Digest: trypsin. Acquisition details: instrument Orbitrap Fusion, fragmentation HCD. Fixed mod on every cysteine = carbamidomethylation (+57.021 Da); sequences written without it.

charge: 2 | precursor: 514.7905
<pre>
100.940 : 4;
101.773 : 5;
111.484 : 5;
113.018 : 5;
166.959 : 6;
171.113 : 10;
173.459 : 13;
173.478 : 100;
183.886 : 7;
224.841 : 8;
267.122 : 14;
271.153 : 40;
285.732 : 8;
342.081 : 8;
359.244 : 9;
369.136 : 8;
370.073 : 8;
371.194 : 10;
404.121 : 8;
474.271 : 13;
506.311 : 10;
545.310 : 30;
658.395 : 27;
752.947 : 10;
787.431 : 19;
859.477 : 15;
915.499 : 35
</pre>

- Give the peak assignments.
  - b2, 171.113
- y3, 359.244
- b4, 371.194
- y4, 474.271
- y5, 545.310
- y6, 658.395
- y7, 787.431
- y9, 915.499

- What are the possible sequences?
  #1 LGAQ[+0.9840]IADALR - confident, 99%

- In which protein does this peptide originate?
  Triosephosphate isomerase (tpi1, B6K664), residues 196 to 205.